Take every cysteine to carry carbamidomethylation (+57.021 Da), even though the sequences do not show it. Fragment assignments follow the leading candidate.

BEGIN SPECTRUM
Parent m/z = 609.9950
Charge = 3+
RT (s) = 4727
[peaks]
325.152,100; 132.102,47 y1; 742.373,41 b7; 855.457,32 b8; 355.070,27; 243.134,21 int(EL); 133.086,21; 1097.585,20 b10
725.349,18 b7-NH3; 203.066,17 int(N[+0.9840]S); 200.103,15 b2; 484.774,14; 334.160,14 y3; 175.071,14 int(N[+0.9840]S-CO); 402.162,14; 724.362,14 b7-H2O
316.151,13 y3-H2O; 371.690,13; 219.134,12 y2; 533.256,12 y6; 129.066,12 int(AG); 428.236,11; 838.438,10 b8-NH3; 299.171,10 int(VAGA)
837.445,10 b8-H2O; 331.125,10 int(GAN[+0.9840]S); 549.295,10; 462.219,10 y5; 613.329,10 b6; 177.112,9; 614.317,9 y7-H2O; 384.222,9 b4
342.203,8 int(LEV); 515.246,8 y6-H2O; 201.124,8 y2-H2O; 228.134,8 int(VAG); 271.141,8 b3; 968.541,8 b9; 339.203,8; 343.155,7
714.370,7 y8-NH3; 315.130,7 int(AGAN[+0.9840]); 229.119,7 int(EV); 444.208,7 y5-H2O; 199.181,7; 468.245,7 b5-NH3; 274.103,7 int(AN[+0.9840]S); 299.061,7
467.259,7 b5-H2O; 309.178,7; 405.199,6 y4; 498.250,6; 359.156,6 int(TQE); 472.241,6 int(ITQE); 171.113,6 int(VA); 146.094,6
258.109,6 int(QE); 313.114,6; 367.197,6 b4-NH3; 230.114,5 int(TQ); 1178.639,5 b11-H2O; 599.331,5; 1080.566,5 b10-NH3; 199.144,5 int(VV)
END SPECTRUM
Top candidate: QAAITQELLEVVAGAN[+0.9840]SL
Est. probability: 99%
Precursor mass error: +0.3 ppm | Bond coverage: 14 of 17 | Species: Synechocystis sp. | Order taken from the database: Q1-A2, T5-Q6

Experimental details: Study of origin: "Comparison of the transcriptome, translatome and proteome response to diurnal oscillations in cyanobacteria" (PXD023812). Organism of origin: Synechocystis sp. PCC 6803 substr. GT-I. Sample details: strain: PCC 6803 substrain GT-I; material: cells; medium: BG-11; setting: turbidostat photobioreactor, artificial day-night light regime, 7% CO2. Peptides were generated by digestion with trypsin. Spectra from Q Exactive HF, fragmentation method HCD.